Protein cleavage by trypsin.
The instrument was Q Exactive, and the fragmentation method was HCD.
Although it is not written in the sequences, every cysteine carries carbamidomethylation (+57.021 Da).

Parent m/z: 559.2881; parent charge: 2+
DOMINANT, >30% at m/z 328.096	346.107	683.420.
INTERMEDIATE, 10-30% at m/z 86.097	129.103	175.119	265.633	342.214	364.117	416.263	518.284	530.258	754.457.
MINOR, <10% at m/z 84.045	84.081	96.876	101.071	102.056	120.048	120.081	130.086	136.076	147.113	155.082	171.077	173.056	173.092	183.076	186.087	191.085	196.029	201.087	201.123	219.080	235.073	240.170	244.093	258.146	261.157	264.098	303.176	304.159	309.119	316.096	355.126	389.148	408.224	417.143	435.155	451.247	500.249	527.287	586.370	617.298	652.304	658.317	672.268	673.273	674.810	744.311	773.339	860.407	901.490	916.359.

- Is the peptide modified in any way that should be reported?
  Yes, as follows: oxidation on M3.

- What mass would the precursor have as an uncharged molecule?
  With 1.00728 as the proton mass, (m/z − 1.00728) × 2 = 1116.562 Da.

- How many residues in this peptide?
  Number of residues: 10.

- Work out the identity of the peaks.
  683.420 is y6 | 346.107 is b3-H2O | 754.457 is y7 | 342.214 is y6²⁺ | 86.097 is imm(L/I) | 416.263 is y3 | 175.119 is y1 | 364.117 is b3 | 586.370 is y5 | 155.082 is PG internal | 303.176 is y2 | 417.143 is b4-H2O | 451.247 is y8²⁺ | 527.287 is p-CH4SO²⁺ | 102.056 is a1 | 901.490 is y8 | 101.071 is imm(Q) | 219.080 is M(+15.99)A internal | 191.085 is M(+15.99)A-CO internal | 84.045 is imm(E-H2O) | 235.073 is SM(+15.99) internal | 435.155 is b4

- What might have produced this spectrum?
  ESM(+15.99)APGIIQR
Posterior probability: 99%

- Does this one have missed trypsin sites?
  Count: 0.